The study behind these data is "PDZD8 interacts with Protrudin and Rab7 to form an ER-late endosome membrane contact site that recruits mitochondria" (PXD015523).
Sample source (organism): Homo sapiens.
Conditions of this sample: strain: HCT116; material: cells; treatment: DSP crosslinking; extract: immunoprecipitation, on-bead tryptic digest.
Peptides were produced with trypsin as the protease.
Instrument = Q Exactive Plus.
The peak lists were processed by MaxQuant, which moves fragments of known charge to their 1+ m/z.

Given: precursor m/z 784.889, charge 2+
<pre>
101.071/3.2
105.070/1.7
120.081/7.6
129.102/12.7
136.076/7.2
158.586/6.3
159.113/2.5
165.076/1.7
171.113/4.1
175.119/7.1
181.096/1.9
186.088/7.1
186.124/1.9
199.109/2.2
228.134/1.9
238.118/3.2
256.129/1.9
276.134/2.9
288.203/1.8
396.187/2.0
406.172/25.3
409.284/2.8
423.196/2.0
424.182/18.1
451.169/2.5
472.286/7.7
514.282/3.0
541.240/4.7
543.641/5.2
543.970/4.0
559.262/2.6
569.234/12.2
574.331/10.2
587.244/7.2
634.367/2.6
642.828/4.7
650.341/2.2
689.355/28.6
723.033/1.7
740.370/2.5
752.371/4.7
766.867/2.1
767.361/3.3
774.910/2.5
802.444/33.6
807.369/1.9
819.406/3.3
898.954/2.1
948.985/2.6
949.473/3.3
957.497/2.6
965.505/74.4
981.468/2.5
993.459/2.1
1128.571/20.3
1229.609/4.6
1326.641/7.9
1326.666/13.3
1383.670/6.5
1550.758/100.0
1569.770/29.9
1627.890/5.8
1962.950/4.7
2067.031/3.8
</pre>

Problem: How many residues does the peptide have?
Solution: Residue count: 14.

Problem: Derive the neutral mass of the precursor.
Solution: A neutral mass of 1567.763 Da follows from (m/z − 1.00728) × 2.

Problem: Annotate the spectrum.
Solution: 175.119 y1 +R, 288.203 y2 +L, 574.331 y5 +TNA, 689.355 y6 +D, 802.444 y7 +I, 965.505 y8 +Y, 1128.571 y9 +Y, 1229.609 y10 +T, 1326.666 y11 +P, 186.088 b2 +QG, 423.196 b5-H2O, 424.182 b5-NH3, 587.244 b6-NH3, 101.071 a1, 171.113 int. PT-CO, 181.096 int. PT-H2O, 199.109 int. PT, 238.118 int. GPT-H2O, 256.129 int. GPT, 136.076 Imm-Y

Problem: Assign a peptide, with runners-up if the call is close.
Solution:
1. QGGPTYYIDTNALR (prob. 0.99)

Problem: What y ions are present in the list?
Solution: y1, y2, y5, y6, y7, y8, y9, y10 and y11.

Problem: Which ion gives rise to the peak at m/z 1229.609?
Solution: m/z 1229.609 is assigned as y10, that is, the last 10 residues (TYYIDTNALR), charge 1+.